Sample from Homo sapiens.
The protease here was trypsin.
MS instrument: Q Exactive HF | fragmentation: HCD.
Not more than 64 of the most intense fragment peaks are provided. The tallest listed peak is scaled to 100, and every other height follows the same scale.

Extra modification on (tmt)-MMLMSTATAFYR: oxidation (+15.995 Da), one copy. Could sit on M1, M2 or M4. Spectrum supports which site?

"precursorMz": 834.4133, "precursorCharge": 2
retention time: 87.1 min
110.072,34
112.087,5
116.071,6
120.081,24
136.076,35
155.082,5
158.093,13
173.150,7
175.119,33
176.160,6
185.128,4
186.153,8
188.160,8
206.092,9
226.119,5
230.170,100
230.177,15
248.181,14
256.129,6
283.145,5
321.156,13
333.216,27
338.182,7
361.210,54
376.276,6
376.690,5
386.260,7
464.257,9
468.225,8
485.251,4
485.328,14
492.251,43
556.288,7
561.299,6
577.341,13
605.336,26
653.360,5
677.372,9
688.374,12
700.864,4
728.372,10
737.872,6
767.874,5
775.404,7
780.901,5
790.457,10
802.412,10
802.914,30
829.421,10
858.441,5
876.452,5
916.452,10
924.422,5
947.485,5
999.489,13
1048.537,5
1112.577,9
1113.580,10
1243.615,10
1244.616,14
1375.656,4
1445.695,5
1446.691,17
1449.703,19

Compatible with b2 at 492.251 and b3 at 605.336: M4. Not compatible: M2. M4 accounts for b1 at 361.210, b2 at 492.251 and b3 at 605.336, which M1 cannot do. Position of the modification: M4. Written out: (tmt)-MMLM(ox)STATAFYR.

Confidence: 0.99
Fragment annotation: 175.119 [y1], 338.182 [y2], 485.251 [y3], 556.288 [y4], 728.372 [y6], 829.421 [y7], 916.452 [y8], 361.210 [b1], 492.251 [b2], 605.336 [b3], 158.093 [y1-NH3], 321.156 [y2-NH3], 468.225 [y3-NH3], 999.489 [y9-CH4SO], 1112.577 [y10-CH4SO], 1243.615 [y11-CH4SO], 688.374 [b4-CH4SO], 775.404 [b5-CH4SO], 876.452 [b6-CH4SO], 947.485 [b7-CH4SO], 1048.537 [b8-CH4SO], 333.216 [a1], 464.257 [a2], 577.341 [a3], 802.412 [precursor-CH4SO²⁺], 112.087 [imm R-NH3], 120.081 [imm F], 136.076 [imm Y], 230.170 [cleaved tag], 1113.580 [y10-CH4SO isotope], 1244.616 [y11-CH4SO isotope]